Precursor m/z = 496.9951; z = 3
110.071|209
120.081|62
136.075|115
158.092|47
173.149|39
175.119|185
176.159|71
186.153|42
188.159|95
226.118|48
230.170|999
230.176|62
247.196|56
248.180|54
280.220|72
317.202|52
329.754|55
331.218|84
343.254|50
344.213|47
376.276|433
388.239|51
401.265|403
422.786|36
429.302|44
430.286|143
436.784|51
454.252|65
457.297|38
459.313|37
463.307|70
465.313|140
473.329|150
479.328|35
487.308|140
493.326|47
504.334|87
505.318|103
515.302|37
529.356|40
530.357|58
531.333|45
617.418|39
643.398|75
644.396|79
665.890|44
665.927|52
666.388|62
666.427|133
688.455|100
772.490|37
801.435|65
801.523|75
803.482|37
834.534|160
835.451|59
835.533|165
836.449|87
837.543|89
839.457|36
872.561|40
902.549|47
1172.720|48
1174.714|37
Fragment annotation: {"y1 +K[+229.1629]": 376.276, "y2 +Q": 504.334, "y3 +L": 617.418, "y4 +A": 688.455, "y5 +D": 803.482, "y6 +V": 902.549, "b3 +[+229.1629]-K[+229.1629]VD": 801.523, "b3++": 401.265, "b4 +A": 872.561, "b4++": 436.784, "b5++ +L": 493.326, "y2-NH3": 487.308, "cleaved tag": 230.170}
Sequence: [+229.1629]-K[+229.1629]VDALQK[+229.1629] [very high, 99%]
Modified residues: a TMT 6/10/11-plex tag on the N-terminus, a TMT 6/10/11-plex tag on K1 and a TMT 6/10/11-plex tag on K7
Elemental formula: C59[13C]12H124N13[15N]3O17
Mass error: -0.6 ppm
Backbone bonds with an ion: 6 of 6
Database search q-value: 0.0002
Measured neutral mass: 1487.963 Da
Order not shown by the fragments: none

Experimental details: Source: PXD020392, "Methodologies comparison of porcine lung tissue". Source organism: Sus scrofa domesticus. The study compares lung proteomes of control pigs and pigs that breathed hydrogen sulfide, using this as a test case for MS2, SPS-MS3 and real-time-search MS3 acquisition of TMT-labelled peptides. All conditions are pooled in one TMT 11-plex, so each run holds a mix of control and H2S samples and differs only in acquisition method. The sample: material: lung tissue; tmt mix: control and hydrogen sulfide inhalation lung samples; fraction: fraction 4. The digestion used trypsin. The instrument was Orbitrap Fusion Lumos, and the fragmentation method was HCD.